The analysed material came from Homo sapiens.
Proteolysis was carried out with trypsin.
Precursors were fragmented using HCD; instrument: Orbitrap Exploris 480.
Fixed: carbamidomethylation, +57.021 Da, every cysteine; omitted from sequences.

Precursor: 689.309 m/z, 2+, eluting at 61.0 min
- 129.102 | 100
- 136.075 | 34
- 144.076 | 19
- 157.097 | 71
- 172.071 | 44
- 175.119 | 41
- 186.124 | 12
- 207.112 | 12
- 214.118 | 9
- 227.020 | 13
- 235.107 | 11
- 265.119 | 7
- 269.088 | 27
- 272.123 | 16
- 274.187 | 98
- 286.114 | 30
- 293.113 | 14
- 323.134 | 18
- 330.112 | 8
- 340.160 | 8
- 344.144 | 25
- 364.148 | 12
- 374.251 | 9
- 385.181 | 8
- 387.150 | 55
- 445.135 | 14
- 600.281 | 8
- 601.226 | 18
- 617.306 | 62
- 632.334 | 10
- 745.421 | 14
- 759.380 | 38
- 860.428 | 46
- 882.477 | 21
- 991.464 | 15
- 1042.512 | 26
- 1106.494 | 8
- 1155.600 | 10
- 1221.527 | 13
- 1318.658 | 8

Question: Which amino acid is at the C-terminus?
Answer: That is arginine (R).

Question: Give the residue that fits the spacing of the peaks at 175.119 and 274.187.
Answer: The match is valine (V): gap 99.068, residue mass 99.068.

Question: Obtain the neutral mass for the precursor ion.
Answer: That works out to 1376.603 Da: (m/z − 1.00728) × 2.

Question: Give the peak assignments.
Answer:
- y_1 +R, 175.12
- y_2 +V, 274.19
- y_5 +PMD, 617.31
- y_7 +AA, 759.38
- y_8 +T, 860.43
- y_9 +M, 991.46
- y_10 +D, 1106.49
- y_11 +D, 1221.53
- b_1 +[+43.0058]-I, 157.10
- b_2 +D, 272.12
- b_3 +D, 387.15
- y_5-NH3, 600.28
- b_5-H2O, 601.23
- a_1, 129.10

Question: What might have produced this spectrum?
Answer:
1. [+43.0058]-IDDMTAAPMDVR	90%

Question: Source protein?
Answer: Replication protein A 32 kDa subunit (RPA2, P15927), residues 94 to 105.